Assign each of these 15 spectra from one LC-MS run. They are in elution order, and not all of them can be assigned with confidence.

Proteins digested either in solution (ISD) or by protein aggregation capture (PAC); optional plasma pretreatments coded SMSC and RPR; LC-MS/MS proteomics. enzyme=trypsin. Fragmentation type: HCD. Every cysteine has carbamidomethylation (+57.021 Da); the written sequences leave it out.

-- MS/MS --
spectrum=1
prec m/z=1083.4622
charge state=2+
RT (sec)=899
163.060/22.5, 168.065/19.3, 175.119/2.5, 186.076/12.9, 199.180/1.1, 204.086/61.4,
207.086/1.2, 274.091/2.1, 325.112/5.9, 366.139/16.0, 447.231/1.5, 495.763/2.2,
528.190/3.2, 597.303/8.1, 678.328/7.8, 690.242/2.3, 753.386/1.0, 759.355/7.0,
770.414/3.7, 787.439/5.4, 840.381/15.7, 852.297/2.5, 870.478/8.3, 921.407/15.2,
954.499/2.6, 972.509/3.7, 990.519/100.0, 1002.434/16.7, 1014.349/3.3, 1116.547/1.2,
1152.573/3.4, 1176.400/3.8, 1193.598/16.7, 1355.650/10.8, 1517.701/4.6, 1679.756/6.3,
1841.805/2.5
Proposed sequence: LLN[Glycan:HexNAc2Hex6]GSQR
Confidence: 0.90
Modifications: an N-glycan of composition HexNAc2Hex6 on N3
Monoisotopic mass: 2164.9105 Da
Bonds covered: 2 of 6
Labelled peaks: Y1 990.519; oxonium HexNAc 204.086; oxonium HexNAc-2H2O 168.065; Y2 1193.598; oxonium HexHexNAc 366.139; Y5^2 840.381; oxonium HexNAc-H2O 186.076; Y3 1355.650; Y2^2 597.303; Y3^2 678.328; Y4^2 759.355; Y5 1679.756; Y0 787.439; Y4 1517.701; oxonium Hex2HexNAc 528.190; y1 175.119; Y1^2 495.763; y4 447.231; a2 199.180

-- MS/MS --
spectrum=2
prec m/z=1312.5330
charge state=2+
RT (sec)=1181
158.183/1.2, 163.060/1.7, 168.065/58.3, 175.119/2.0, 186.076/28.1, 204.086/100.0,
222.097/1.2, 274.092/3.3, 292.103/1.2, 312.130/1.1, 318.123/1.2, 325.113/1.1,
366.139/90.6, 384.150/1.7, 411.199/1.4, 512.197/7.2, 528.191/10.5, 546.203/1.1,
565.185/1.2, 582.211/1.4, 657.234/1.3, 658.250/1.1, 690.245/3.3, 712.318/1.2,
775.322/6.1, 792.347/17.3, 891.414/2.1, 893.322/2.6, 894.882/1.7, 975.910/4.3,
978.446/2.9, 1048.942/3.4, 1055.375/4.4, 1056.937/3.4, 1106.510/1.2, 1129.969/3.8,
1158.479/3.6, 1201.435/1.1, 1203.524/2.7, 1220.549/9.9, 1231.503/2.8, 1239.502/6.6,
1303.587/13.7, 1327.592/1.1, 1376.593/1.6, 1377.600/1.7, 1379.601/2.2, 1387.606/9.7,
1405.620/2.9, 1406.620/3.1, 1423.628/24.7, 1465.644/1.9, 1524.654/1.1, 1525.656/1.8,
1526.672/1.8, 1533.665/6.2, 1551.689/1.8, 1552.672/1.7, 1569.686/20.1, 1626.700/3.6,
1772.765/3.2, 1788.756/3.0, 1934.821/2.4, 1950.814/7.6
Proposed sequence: NQSVPLSCCR with an N-glycan of about 1404 Da, composition not settled
Confidence: 0.90
Labelled peaks: oxonium HexNAc 204.086; oxonium HexHexNAc 366.139; oxonium HexNAc-2H2O 168.065; oxonium HexNAc-H2O 186.076; Y1 1423.628; Y1+Fuc 1569.686; y6 792.347; oxonium Hex2HexNAc 528.191; Y0 1220.549; Y4 1950.814; oxonium HexHexNAcFuc 512.197; y6-NH3 775.322; Y4^2 975.910; Y2 1626.700; Y5^2 1056.937; Y2+Fuc 1772.765; Y3 1788.756; y8 978.446; y7 891.414; y1 175.119; Y3^2 894.882; y4 582.211; b4-H2O 411.199; Y1^2 712.318; y4-NH3 565.185; y9 1106.510; y2-NH3 318.123; b3-H2O 312.130

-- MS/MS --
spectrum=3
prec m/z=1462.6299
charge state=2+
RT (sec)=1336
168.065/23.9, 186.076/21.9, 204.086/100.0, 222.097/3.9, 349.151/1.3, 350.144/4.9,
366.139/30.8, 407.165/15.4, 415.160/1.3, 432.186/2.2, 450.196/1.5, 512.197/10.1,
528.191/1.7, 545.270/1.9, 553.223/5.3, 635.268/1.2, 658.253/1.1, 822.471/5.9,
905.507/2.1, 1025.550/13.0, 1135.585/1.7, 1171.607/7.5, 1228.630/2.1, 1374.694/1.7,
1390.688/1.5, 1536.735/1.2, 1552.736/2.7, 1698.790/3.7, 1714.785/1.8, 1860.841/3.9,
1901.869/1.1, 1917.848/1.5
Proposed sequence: ANYTILK carrying about 2102 Da of N-glycan of unsettled composition
Confidence: 0.90
Labelled peaks: oxonium HexNAc 204.086; oxonium HexHexNAc 366.139; oxonium HexNAc-2H2O 168.065; oxonium HexNAc-H2O 186.076; Y1 1025.550; oxonium HexHexNAcFuc 512.197; Y1+Fuc 1171.607; Y0 822.471; Y4 1552.736; b4-H2O 432.186; Y2 1228.630; b5-H2O 545.270; Y5 1714.785; oxonium Hex2HexNAc 528.191; Y2+Fuc 1374.694; Y3 1390.688; b4 450.196; b3 349.151

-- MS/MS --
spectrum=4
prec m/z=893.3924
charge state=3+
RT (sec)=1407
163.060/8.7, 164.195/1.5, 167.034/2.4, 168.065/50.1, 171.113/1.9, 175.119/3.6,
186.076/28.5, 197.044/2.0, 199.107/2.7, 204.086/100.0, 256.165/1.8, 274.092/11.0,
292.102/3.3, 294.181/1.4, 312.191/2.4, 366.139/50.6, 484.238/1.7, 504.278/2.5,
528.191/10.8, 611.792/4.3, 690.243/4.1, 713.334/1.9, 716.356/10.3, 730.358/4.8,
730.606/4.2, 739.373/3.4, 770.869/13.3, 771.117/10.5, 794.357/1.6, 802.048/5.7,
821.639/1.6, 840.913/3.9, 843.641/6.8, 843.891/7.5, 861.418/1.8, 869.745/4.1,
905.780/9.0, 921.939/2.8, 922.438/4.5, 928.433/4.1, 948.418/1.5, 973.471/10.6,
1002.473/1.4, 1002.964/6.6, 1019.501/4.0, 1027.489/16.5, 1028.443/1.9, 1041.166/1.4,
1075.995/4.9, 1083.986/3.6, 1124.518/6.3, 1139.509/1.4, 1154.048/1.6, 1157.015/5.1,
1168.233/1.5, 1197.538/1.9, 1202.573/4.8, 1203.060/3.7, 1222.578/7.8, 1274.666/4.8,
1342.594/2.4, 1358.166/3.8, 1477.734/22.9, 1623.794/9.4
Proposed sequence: not identified

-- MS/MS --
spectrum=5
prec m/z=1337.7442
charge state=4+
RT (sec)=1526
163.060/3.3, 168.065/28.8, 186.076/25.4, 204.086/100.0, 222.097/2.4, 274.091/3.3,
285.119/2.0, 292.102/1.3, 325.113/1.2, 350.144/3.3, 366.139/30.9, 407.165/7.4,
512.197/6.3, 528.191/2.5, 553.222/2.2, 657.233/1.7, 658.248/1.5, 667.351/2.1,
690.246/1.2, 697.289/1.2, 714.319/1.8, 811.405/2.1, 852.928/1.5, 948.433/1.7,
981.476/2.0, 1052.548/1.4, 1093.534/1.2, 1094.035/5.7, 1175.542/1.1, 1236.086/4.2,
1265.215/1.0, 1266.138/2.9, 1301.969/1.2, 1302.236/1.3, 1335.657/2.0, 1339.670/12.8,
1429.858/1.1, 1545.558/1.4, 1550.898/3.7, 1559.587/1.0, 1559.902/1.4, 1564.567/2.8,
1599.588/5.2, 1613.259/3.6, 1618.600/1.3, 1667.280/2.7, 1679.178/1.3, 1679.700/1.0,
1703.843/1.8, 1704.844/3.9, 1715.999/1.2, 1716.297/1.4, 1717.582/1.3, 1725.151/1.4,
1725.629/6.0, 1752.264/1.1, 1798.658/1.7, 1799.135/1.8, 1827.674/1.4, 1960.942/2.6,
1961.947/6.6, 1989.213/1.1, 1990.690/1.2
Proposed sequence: no peptide assigned

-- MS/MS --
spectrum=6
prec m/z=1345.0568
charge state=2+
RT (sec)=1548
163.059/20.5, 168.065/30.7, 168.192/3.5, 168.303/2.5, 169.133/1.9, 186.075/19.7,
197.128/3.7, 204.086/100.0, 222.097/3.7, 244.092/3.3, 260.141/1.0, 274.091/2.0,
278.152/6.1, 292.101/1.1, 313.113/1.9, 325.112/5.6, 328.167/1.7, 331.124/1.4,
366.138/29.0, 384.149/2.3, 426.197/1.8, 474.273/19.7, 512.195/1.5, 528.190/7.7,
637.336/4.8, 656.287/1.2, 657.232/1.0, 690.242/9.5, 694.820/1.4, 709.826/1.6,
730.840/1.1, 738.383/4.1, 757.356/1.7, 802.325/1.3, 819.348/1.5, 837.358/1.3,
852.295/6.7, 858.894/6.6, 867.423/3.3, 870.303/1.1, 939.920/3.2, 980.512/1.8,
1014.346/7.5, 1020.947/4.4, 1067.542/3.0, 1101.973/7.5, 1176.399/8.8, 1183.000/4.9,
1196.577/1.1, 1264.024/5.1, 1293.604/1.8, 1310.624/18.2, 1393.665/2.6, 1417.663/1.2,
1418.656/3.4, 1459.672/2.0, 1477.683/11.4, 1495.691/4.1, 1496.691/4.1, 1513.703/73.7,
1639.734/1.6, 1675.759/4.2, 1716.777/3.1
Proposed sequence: NESLETYPVMK plus an N-glycan near 1378 Da; its composition is open
Confidence: 0.90
Labelled peaks: oxonium HexNAc 204.086; Y1 1513.703; oxonium HexNAc-2H2O 168.065; oxonium HexHexNAc 366.138; oxonium HexNAc-H2O 186.075; y4 474.273; Y0 1310.624; oxonium Hex2HexNAc 528.190; Y5^2 1101.973; Y2^2 858.894; y2 278.152; y5 637.336; Y4^2 1020.947; y6 738.383; internal PV 197.128; b2 244.092; y7 867.423; Y3^2 939.920; Y2 1716.777; y9 1067.542; internal PV-CO 169.133; b3-H2O 313.113; y8 980.512; b4-H2O 426.197; internal PVM 328.167; Y1^2 757.356; b7-H2O 819.348; b3 331.124; b7 837.358; b6-H2O 656.287; y10 1196.577; y2-H2O 260.141

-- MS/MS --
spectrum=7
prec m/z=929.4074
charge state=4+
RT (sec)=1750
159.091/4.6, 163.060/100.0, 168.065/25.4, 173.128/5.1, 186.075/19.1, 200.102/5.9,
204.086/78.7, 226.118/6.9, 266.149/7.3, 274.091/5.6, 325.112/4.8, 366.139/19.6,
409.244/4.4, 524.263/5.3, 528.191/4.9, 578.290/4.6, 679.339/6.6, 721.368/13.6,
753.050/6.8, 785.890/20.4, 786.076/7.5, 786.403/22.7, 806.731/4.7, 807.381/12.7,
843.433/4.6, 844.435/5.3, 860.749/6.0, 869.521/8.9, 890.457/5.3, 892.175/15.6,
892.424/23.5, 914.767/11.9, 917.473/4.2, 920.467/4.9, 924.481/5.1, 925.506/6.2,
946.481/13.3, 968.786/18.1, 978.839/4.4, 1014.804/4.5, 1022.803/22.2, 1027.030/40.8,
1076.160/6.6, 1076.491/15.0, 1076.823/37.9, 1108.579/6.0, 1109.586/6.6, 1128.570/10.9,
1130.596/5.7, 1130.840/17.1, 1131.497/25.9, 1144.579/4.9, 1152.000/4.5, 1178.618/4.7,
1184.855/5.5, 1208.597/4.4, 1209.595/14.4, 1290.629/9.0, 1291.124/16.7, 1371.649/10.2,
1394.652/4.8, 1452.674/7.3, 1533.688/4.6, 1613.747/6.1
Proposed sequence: unknown

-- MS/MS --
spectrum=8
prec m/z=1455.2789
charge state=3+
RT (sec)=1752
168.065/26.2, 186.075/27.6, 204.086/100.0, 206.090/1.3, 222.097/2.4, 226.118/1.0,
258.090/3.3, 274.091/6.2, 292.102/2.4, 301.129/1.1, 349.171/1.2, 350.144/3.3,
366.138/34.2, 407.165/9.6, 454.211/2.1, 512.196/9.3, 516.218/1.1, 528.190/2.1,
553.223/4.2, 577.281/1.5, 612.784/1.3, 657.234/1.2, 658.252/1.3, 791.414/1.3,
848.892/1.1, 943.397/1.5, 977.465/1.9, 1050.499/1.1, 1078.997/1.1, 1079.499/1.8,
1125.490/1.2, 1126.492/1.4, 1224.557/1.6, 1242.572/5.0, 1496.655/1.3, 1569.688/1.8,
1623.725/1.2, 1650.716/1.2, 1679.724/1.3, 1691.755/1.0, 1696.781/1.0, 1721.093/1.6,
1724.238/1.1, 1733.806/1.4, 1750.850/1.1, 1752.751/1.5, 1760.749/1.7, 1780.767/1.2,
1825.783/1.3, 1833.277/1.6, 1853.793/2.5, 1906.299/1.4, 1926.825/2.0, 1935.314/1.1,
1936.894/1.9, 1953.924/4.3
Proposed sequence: QDTPQYNLTIEVSDK, glycosylated (about 2612 Da of glycan, composition uncertain), taking the precursor as the M+1 isotope peak
Confidence: 0.90
Labelled peaks: oxonium HexNAc 204.086; oxonium HexHexNAc 366.138; oxonium HexNAc-H2O 186.075; oxonium HexNAc-2H2O 168.065; oxonium HexHexNAcFuc 512.196; oxonium NeuAc-H2O 274.091; Y1 1953.924; b5-NH3 553.223; oxonium NeuAc 292.102; oxonium Hex2HexNAc 528.190; Y1^2 977.465; Y2^2+i 1079.499; b8-NH3 943.397; y5 577.281; y7 791.414; y3 349.171; oxonium HexHexNAcNeuAc 657.234; Y0 1750.850; Y1+Fuc^2 1050.499; Y2^2 1078.997; internal PQ 226.118

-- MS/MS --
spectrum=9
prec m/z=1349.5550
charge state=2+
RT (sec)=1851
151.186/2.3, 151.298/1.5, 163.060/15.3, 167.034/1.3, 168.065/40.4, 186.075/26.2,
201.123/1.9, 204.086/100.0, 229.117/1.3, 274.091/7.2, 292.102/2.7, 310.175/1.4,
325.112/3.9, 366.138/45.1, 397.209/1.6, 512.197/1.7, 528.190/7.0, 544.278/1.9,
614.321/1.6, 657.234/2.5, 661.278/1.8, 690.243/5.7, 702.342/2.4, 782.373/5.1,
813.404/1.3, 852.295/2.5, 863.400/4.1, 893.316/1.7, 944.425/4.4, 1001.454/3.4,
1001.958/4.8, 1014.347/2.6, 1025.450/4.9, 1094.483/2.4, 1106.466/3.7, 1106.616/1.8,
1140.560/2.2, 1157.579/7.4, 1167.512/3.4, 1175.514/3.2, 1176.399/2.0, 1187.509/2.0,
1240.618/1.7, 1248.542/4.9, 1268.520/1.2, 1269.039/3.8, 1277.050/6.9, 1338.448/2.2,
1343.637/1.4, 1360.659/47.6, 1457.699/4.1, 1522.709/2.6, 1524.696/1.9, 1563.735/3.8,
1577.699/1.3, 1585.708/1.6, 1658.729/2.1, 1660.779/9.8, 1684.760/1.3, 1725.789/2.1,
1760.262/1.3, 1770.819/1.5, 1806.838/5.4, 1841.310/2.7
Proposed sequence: DILNGTFSYK plus an N-glycan near 1541 Da; its composition is open
Confidence: 0.90
Labelled peaks: oxonium HexNAc 204.086; Y1 1360.659; oxonium HexHexNAc 366.138; oxonium HexNAc-2H2O 168.065; oxonium HexNAc-H2O 186.075; Y0 1157.579; oxonium Hex2HexNAc 528.190; Y2^2 782.373; Y5^2 1025.450; Y4^2 944.425; Y3^2 863.400; Y2 1563.735; y6 702.342; Y3 1725.789; a2 201.123; y4 544.278; y3 397.209; b6 614.321; y2 310.175; b2 229.117

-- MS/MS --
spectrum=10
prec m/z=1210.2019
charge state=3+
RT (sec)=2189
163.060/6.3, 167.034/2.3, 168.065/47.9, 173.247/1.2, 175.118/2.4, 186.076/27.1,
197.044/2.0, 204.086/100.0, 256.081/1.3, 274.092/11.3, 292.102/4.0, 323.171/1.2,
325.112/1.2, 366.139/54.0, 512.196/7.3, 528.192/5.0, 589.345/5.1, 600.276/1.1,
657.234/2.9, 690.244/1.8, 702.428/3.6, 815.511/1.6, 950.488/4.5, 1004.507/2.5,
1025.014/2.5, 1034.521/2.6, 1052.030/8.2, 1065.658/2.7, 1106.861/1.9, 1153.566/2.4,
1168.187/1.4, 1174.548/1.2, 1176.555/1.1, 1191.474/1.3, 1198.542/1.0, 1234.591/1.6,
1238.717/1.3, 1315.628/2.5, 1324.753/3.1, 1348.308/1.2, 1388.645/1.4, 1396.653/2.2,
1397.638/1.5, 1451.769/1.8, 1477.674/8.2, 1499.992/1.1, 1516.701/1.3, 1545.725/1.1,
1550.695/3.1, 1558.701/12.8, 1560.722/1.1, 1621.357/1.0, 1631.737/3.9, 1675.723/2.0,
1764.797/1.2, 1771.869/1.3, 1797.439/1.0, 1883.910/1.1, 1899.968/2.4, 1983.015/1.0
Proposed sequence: NCTSISGDLHILPVAFR, glycosylated (about 1728 Da of glycan, composition uncertain), taking the precursor as the M+1 isotope peak
Confidence: 0.90
Labelled peaks: oxonium HexNAc 204.086; oxonium HexHexNAc 366.139; oxonium HexNAc-2H2O 168.065; oxonium HexNAc-H2O 186.076; Y1^2 1052.030; oxonium HexHexNAcFuc 512.196; y5 589.345; oxonium Hex2HexNAc 528.192; Y0^2 950.488; y6 702.428; y12 1324.753; y9 1065.658; Y4^2 1315.628; Y2^2 1153.566; Y0 1899.968; y1 175.118; Y5^2 1396.653; y7 815.511; Y3^2 1234.591; b11 1198.542

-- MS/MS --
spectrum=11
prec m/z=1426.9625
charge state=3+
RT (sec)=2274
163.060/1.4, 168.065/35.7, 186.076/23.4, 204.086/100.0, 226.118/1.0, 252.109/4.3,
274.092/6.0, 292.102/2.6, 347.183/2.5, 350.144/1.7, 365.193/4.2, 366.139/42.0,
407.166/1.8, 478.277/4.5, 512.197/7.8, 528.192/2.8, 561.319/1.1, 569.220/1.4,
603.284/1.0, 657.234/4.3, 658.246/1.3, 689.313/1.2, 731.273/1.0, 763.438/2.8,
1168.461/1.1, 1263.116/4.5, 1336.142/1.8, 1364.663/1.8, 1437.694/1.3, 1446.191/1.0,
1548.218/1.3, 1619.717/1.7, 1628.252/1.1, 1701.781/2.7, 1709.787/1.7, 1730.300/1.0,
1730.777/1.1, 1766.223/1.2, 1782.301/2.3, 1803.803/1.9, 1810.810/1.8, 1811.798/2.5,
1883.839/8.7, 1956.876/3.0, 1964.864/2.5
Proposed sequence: HNIIPIFAVTNYSYSYYEK, glycosylated (about 1956 Da of glycan, composition uncertain), taking the precursor as the M+1 isotope peak
Confidence: 0.90
Labelled peaks: oxonium HexNAc 204.086; oxonium HexHexNAc 366.139; oxonium HexNAc-2H2O 168.065; oxonium HexNAc-H2O 186.076; oxonium HexHexNAcFuc 512.197; b4 478.277; Y1^2 1263.116; b2 252.109; b3 365.193; oxonium Hex2HexNAc 528.192; b3-H2O 347.183; Y2^2 1364.663; Y1+Fuc^2 1336.142; Y2+Fuc^2 1437.694; y5 689.313; y14-NH3 1730.777

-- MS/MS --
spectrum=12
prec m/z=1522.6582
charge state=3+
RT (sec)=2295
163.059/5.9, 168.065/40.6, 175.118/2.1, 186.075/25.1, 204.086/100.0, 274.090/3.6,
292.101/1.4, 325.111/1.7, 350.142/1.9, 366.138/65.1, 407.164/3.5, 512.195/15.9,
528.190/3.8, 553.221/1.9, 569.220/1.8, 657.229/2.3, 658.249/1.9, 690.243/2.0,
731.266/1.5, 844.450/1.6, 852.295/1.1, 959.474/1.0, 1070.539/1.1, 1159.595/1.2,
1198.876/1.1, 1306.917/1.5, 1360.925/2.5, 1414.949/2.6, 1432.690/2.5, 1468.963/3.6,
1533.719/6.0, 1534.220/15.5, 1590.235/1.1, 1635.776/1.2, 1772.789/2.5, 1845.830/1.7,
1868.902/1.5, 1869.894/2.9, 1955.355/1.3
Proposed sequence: no reliable match

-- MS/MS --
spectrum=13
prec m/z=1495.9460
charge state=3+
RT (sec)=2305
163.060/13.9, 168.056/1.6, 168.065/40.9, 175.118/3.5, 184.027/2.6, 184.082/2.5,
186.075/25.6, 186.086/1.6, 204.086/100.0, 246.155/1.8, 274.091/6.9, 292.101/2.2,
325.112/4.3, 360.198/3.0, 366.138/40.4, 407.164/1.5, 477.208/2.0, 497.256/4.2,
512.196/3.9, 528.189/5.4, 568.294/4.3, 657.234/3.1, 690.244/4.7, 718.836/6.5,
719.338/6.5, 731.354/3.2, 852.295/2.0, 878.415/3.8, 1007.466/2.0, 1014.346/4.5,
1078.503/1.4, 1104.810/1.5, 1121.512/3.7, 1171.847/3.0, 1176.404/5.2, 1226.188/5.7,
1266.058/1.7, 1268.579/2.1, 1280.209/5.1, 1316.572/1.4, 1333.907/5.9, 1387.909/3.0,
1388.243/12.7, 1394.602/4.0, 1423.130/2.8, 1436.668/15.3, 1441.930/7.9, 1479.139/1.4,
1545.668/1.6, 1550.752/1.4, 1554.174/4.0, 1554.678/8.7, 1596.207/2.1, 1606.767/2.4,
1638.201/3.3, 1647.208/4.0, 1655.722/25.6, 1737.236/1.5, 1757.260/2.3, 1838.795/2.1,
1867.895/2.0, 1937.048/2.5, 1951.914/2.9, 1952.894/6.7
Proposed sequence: YANQTCGLCGDFNGLPAFNEFYAHNAR plus an N-glycan near 1378 Da; its composition is open
Confidence: 0.90
Labelled peaks: oxonium HexNAc 204.086; oxonium HexNAc-2H2O 168.065; oxonium HexHexNAc 366.138; oxonium HexNAc-H2O 186.075; Y1^2 1655.722; y12 1436.668; Y0^2+i 1554.678; y12^2+i 719.338; y12^2 718.836; oxonium Hex2HexNAc 528.189; y5 568.294; y4 497.256; Y0^2 1554.174; y7 878.415; y9 1121.512; y1 175.118; y6 731.354; Y2^3 1171.847; y3 360.198; y14 1606.767; Y2^2 1757.260; y10 1268.579; y16 1867.895; y8 1007.466; b4 477.208; y2 246.155; internal AN 186.086

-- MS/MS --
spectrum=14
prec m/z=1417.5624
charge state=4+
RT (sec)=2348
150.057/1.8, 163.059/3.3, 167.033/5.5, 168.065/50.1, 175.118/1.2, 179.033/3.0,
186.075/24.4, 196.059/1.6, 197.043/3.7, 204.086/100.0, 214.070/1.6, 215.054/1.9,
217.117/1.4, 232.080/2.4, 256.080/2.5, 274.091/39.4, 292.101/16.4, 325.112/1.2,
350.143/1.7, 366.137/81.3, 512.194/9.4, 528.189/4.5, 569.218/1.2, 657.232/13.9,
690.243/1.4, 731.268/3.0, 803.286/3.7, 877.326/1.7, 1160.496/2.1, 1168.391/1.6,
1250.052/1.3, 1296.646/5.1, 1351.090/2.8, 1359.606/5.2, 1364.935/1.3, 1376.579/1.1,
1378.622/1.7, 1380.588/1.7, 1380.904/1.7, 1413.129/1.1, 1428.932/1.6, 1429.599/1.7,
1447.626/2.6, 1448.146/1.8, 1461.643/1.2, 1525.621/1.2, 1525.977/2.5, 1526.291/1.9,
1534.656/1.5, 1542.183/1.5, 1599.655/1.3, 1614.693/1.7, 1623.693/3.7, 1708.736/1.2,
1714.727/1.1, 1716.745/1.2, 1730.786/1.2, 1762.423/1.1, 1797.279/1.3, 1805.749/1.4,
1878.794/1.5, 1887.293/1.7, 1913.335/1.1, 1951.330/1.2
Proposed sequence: unidentified

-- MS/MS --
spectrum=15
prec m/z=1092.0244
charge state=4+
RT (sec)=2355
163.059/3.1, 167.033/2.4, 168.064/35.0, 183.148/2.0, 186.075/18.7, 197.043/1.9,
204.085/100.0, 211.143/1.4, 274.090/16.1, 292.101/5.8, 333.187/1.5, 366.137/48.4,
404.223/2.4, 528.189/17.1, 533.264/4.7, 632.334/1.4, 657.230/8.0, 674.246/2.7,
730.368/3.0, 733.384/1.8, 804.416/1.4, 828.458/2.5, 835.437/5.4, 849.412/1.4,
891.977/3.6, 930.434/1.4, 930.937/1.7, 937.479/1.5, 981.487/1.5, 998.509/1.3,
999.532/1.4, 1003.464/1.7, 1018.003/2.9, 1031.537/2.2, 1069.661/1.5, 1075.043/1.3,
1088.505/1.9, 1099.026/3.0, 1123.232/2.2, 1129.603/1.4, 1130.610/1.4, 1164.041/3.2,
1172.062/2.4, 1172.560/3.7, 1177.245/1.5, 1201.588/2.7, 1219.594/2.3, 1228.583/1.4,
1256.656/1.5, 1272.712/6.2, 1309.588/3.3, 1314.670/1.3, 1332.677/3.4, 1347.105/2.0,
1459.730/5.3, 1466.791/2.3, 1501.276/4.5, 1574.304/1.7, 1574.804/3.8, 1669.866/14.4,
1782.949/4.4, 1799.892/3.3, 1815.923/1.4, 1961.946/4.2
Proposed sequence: EANLTSSVTILPLPLQNATVEAGTR plus an N-glycan near 1769 Da; its composition is open, taking the precursor as the M+1 isotope peak
Confidence: 0.90
Labelled peaks: oxonium HexNAc 204.085; oxonium HexHexNAc 366.137; oxonium HexNAc-2H2O 168.064; oxonium HexNAc-H2O 186.075; oxonium Hex2HexNAc 528.189; y5 533.264; Y2^2 1501.276; Y2+Fuc^2+i 1574.804; y4 404.223; y14 1466.791; internal LP-CO 183.148; y7 733.384; Y2+Fuc^2 1574.304; y12 1256.656; y3 333.187; y6 632.334; b11+i 1130.610; y8 804.416; b11 1129.603; internal LP 211.143; b10-H2O 998.509